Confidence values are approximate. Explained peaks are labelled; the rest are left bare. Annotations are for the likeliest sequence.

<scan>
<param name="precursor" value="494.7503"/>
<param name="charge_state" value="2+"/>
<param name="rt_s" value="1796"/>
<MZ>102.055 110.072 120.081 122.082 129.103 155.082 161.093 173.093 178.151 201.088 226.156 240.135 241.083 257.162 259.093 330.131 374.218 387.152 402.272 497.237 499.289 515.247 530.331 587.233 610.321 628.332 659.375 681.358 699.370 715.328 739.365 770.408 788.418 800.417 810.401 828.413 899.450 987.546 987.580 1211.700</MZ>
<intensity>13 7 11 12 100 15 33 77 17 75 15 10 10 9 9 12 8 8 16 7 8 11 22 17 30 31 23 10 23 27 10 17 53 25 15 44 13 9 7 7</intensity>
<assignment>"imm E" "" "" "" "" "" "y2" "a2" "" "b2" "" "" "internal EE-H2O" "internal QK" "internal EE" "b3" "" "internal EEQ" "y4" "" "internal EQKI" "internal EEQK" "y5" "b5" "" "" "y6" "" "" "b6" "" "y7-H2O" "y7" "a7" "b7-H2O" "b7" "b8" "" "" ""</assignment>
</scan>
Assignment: AEEEQKIAA (near certain)
Modified residues: none | Error: -1.3 ppm | Bond coverage: 7 of 8 | Protein match: Uncharacterized protein C1orf21 (C1orf21, Q9H246) | Residues: 49-57 | Species: Homo sapiens | Precursor neutral mass: 987.486 Da

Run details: This one is from Homo sapiens. Sample details: strain: HCT116; material: colon cancer cells. Note that the peptides were measured with no protease digestion. Acquisition was done on Orbitrap Fusion Lumos.